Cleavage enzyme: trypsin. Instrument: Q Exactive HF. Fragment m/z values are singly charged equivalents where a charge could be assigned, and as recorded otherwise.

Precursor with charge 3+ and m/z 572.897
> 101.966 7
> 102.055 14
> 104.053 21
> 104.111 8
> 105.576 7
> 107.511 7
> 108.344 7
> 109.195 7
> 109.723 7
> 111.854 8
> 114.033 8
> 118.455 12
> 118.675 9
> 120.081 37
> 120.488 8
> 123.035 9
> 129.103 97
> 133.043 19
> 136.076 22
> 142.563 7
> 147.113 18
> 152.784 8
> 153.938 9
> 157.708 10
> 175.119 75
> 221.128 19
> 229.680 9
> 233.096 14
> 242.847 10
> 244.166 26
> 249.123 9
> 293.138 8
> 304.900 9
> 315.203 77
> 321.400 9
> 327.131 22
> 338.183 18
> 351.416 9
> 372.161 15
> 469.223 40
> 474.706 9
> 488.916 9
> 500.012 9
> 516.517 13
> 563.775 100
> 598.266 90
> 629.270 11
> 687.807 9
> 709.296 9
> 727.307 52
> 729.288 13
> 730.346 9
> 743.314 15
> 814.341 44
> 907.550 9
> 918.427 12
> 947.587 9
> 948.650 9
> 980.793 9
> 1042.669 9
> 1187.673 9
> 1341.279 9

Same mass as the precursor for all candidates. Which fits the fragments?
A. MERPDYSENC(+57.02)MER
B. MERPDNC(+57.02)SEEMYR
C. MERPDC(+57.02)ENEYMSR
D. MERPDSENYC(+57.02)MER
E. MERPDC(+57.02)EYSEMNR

B

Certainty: very strong
Peak assignments:
  102.055 imm E
  104.053 imm M
  133.043 imm C(cam)
  136.076 imm Y
  175.119 y(1)
  233.096 a(2)
  327.131 int(PDN)
  338.183 y(2)
  372.161 b(6) 2+
  469.223 y(3)
  598.266 y(4)
  629.270 b(5)
  709.296 y(5)-H2O
  727.307 y(5)
  743.314 b(6)
  814.341 y(6)